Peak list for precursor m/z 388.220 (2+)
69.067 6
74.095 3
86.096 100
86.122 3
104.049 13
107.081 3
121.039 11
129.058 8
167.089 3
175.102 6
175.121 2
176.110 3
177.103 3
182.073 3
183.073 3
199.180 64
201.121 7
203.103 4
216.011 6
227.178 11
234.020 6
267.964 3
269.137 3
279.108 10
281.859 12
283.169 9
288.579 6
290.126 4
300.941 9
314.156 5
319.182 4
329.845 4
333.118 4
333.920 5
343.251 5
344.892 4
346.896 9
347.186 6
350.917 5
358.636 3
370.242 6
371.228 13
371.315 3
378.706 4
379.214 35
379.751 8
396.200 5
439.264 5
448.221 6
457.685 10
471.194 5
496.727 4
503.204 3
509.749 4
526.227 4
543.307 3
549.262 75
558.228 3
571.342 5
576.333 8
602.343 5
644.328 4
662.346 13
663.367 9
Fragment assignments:
- y(1), 175.12
- y(4), 448.22
- y(5), 549.26
- y(6), 662.35
- b(2), 227.18
- y(6)-H2O, 644.33
- b(4)-H2O, 439.26
- a(2), 199.18
- precursor-H2O^2, 379.21
- imm(L/I), 86.10
First choice: ILTEGSR, possible, 45% / LITEGSR, possible, 45%
These differ only by I and L, which have the same mass.
Observed mass: 774.425 Da

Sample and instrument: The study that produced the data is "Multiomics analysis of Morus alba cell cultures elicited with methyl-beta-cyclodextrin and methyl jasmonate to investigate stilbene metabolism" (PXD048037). Sampled organism(s): Morus alba. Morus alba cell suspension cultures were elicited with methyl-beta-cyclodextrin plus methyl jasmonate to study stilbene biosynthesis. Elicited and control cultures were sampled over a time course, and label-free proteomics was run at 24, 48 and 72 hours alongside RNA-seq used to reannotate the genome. Sample conditions: material: suspension culture cells; extract: total protein, phenol extraction, tryptic digest; time: 48 h. Protease used: trypsin. Run on 6550 iFunnel Q-TOF LC/MS, fragmented with CID.